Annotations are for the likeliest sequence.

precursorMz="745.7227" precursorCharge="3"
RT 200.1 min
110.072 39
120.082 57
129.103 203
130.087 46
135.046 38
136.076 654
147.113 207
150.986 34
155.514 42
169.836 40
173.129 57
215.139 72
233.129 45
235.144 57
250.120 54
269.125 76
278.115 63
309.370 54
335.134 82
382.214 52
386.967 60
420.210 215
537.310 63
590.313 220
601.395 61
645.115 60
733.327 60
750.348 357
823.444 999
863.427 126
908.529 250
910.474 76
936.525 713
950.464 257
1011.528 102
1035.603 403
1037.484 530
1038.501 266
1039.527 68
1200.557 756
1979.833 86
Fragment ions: 147.113 = y1; 420.210 = y4; 590.313 = y6; 750.348 = y7; 863.427 = y8; 950.464 = y9; 1200.557 = y11; 823.444 = b8; 936.525 = b9; 1035.603 = b10; 129.103 = y1-H2O; 130.087 = y1-NH3; 733.327 = y7-NH3; 537.310 = b5-H2O; 908.529 = a9; 269.125 = PGN internal; 136.076 = immonium Y
Peptide: EGLRVPGNIVYSSLC[+57.0215]GLGSEK - secure
PTMs: carbamidomethylation on C15 | Elemental formula: C96H159N27O32S | Monoisotopic mass: 2234.1365 Da | Precursor error: +4.4 ppm | Intensity explained: 73% | Backbone bonds with an ion: 9 of 20 | From protein: BCL-6 corepressor (BCOR, Q6W2J9) | Protein positions: 80-100 | Protein's organism: Homo sapiens | Order not fixed by the main ion series: E1-N8, Y11-S12, G16-L17, G18-E20

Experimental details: The sample was sourced from Homo sapiens. Sample conditions: strain: HEK293T; material: cells; method: Q Exactive, data-dependent MS/MS. Proteolytic enzyme: trypsin. Fragmentation was done with HCD.